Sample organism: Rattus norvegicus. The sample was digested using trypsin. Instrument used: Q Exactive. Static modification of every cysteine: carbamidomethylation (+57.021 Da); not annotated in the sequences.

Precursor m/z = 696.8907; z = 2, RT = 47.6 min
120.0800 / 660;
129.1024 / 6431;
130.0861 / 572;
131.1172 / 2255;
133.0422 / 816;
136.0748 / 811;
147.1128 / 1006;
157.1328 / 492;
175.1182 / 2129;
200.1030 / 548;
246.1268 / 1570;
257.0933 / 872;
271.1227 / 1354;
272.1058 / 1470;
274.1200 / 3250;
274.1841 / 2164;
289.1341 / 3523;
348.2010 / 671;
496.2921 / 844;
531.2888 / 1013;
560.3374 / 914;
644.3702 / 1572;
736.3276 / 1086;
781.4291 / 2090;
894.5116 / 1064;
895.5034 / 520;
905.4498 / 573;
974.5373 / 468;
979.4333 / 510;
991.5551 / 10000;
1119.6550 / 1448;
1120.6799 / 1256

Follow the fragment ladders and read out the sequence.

The precursor is at m/z 696.8907, its charge is 2+, and its neutral mass is 1391.767 Da.

Series: y; read from: C-terminus; start: water plus a proton (19.018):
y1 175.1182: +156.1004 = R
y2 274.1841: +99.0659 = V
y4 531.2888: +257.1047 = possibly A + W, or E + Q
y5 644.3702: +113.0814 = L/I
y6 781.4291: +137.0589 = H
y7 894.5116: +113.0825 = L/I
y8 991.5551: +97.0435 = P
y9 1119.6550: +128.0999 = K
From the end of the y ladder to the whole peptide (MH+): 273.12 = possibly C(+57.02) + L/I, or S + W

Putting the steps together: [273.12 Da]KPLHL[257.1047 Da]VR. This is not a full sequence. L is written for L/I.

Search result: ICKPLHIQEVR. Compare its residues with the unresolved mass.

IC(+57.02) accounts for the 273.12 gap (calc. 273.115).
QE accounts for the 257.1047 gap (calc. 257.101).
Calculated mass 1391.771 Da; observed 1391.767 Da.

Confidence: firm, 99%
Ions assigned:
- 133.0422: imm C(cam)
- 175.1182: y1
- 246.1268: a2
- 274.1200: b2
- 274.1841: y2
- 289.1341: internal CK
- 348.2010: internal PLH
- 496.2921: y8^2
- 531.2888: y4
- 560.3374: y9^2
- 644.3702: y5
- 781.4291: y6
- 894.5116: y7
- 974.5373: y8-NH3
- 991.5551: y8
- 1119.6550: y9